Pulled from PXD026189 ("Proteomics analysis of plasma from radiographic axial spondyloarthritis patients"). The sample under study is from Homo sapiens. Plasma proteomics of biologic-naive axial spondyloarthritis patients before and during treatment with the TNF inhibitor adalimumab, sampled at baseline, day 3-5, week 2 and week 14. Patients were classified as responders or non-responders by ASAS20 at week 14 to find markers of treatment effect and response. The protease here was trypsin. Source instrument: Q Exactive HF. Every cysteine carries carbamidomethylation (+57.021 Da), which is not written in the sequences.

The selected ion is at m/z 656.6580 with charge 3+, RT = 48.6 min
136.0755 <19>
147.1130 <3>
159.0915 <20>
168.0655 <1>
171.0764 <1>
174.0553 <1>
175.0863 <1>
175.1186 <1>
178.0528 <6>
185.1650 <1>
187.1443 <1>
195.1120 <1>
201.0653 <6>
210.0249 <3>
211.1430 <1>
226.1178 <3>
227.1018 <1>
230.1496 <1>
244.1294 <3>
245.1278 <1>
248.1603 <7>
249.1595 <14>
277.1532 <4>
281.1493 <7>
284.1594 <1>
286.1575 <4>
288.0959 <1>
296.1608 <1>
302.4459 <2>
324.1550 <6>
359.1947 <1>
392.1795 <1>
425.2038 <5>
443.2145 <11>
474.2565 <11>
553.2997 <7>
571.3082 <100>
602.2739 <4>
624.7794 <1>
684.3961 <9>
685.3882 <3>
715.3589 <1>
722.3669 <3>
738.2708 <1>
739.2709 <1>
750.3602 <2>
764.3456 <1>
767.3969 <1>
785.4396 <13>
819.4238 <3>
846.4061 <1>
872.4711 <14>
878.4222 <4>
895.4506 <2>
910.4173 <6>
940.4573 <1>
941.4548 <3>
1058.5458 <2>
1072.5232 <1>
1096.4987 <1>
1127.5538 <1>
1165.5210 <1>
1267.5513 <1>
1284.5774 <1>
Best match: YLDKTEQW(+31.99)STLPPETK, tentative, 45%
Precursor neutral mass: 1966.952 Da
Peak assignments: 136.0755 (imm(Y)) | 147.1130 (y1) | 159.0915 (imm(W)) | 195.1120 (internal PP) | 211.1430 (internal LP) | 227.1018 (internal PE) | 230.1496 (y2-H2O) | 244.1294 (internal DK) | 248.1603 (y2) | 249.1595 (a2) | 277.1532 (b2) | 286.1575 (y5(2+)) | 324.1550 (internal PPE) | 359.1947 (y3-H2O) | 392.1795 (b3) | 425.2038 (internal PPET) | 474.2565 (y4) | 553.2997 (y5-H2O) | 571.3082 (y5) | 684.3961 (y6) | 722.3669 (a6) | 750.3602 (b6) | 785.4396 (y7) | 846.4061 (y14(2+)) | 872.4711 (y8) | 878.4222 (b7) | 1072.5232 (y9-H2O) | 1096.4987 (b8) | 1165.5210 (b9-H2O) | 1267.5513 (b10-NH3) | 1284.5774 (b10)